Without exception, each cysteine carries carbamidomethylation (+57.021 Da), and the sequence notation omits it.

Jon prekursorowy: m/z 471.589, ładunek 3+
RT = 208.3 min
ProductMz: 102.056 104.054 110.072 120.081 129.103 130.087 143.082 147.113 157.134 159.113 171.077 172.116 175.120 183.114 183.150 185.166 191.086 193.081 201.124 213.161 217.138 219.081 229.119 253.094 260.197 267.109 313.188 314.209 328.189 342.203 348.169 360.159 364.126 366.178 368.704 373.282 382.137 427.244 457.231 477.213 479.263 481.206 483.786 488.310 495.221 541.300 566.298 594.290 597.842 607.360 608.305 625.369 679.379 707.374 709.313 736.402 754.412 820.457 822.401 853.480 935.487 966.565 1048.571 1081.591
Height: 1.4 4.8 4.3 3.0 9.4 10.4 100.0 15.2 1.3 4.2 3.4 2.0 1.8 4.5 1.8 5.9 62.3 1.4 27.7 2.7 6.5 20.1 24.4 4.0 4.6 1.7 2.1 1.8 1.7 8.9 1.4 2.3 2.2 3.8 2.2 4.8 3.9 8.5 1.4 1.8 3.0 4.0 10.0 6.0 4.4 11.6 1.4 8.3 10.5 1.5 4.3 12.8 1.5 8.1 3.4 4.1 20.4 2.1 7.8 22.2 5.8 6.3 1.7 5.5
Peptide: SMLDIVEHDLLK
Certainty: 99%
Mods: none
Chemical formula: C62H105N15O20S
Explained intensity: 67%
Source protein: TATA-binding protein-associated factor 172 (BTAF1, O14981)
Protein's organism: Homo sapiens
Residues whose order the peaks leave open: S1-M2
Annotation: imm E at 102.06 | imm M at 104.05 | imm H at 110.07 | y1-H2O+ at 129.10 | y1-NH3+ at 130.09 | y1+ at 147.11 | int(IV-CO) at 185.17 | a2+ at 191.09 | int(LD-CO) at 201.12 | int(IV) at 213.16 | b2+ at 219.08 | int(LD) at 229.12 | int(HD) at 253.09 | y2+ at 260.20 | int(EH) at 267.11 | y5++ at 313.19 | int(DIV) at 328.19 | int(LDI) at 342.20 | int(VEH-H2O) at 348.17 | int(MLD) at 360.16 | int(EHD-H2O) at 364.13 | int(VEH) at 366.18 | y6-H2O++ at 368.70 | y3+ at 373.28 | int(EHD) at 382.14 | y7++ at 427.24 | int(DIVE) at 457.23 | int(IVEH) at 479.26 | int(VEHD) at 481.21 | y8++ at 483.79 | y4+ at 488.31 | int(EHDL) at 495.22 | y9++ at 541.30 | y10++ at 597.84 | y5-H2O+ at 607.36 | y5+ at 625.37 | y6-H2O+ at 736.40 | y6+ at 754.41 | y7+ at 853.48 | y8+ at 966.57 | y9+ at 1081.59

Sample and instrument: The sample was taken from Homo sapiens. Sample conditions: material: colorectal tissue, microdissected cells (FFPE); clinical group: cancer. Digestion of the proteins employed trypsin. Fragment ions were generated by HCD.